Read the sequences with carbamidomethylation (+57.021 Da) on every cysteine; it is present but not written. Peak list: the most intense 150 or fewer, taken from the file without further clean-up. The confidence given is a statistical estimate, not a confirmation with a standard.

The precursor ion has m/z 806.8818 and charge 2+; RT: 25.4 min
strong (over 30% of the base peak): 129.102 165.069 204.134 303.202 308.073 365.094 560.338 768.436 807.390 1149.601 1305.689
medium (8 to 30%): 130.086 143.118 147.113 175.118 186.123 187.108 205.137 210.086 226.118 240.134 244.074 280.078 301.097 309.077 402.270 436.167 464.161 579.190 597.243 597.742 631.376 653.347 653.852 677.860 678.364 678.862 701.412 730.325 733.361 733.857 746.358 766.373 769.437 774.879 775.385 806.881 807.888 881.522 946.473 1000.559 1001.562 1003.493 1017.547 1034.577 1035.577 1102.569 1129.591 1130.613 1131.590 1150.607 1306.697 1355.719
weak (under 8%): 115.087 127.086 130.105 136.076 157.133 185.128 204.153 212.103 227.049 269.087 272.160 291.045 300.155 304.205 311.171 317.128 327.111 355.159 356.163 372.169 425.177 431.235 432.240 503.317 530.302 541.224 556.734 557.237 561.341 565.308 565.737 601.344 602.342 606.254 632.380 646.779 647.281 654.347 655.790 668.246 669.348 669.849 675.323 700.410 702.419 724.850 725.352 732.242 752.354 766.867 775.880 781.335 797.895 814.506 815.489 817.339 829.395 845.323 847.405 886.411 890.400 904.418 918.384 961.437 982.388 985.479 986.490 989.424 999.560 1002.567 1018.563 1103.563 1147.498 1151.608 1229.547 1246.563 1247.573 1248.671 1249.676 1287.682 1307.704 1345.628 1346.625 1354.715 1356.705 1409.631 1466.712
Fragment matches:
mz,ion
147.113,y1 +K
204.134,y2 +G
303.202,y3 +V
402.270,y4 +V
503.317,y5 +T
560.338,y6 +G
631.376,y7 +A
768.436,y8 +H
881.522,y9 +I
1034.577,y10 +H(+15.99)
1149.601,y11 +D
1248.671,y12 +V
1305.689,y13 +G
653.347,y13^2+
733.361,y14^2+ +C
308.073,b2 +M(+15.99)C
365.094,b3 +G
464.161,b4 +V
579.190,b5 +D
732.242,b6 +H(+15.99)
845.323,b7 +I
982.388,b8 +H
606.254,b11^2+ +AGT
655.790,b12^2+ +V
1409.631,b13 +V
129.102,y1-H2O
130.086,y1-NH3
186.123,y2-H2O
187.108,y2-NH3
1017.547,y10-NH3
1131.590,y11-H2O
1287.682,y13-H2O
724.850,y14-NH3^2+
244.074,b2-CH4SO
301.097,b3-CH4SO
668.246,b6-CH4SO
918.384,b8-CH4SO
989.424,b9-CH4SO
1147.498,b11-CH4SO
597.243,b11-H2O^2+
1246.563,b12-CH4SO
646.779,b12-H2O^2+
1345.628,b13-CH4SO
280.078,a2
436.167,a4
774.879,precursor-CH4SO^2+
806.881,precursor^2+
269.087,int(DH(+15.99))
317.128,int(CGV)
425.177,int(GVDH(+15.99))
130.105,y1-H2O iso1
205.137,y2 iso1
304.205,y3 iso1
309.077,b2 iso1
561.341,y6 iso1
597.742,b11-H2O^2+ iso1
632.380,y7 iso1
647.281,b12-H2O^2+ iso1
653.852,y13^2+ iso1
725.352,y14-NH3^2+ iso1
733.857,y14^2+ iso1
769.437,y8 iso1
775.385,precursor-CH4SO^2+ iso1
775.880,precursor-CH4SO^2+ iso2
807.390,precursor^2+ iso1
807.888,precursor^2+ iso2
1035.577,y10 iso1
1150.607,y11 iso1
1151.608,y11 iso2
1247.573,b12-CH4SO iso1
1249.676,y12 iso1
1306.697,y13 iso1
1307.704,y13 iso2
Best hit: M(+15.99)CGVDH(+15.99)IHAGTVVGK [probable]
Calculated monoisotopic mass: 1611.7497 Da | Precursor mass error: -0.4 ppm | Matched intensity: 64% | Backbone bonds with an ion: 14 of 14 | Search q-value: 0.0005 | Protein match: Ribulose bisphosphate carboxylase large chain (rbcL, Q9TK52) | Position in protein: 323-337 | Precursor neutral mass: 1611.749 Da

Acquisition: Derived from Phaeodactylum tricornutum. The sample: material: cells. Digested with trypsin. Spectra were acquired on Q Exactive Plus.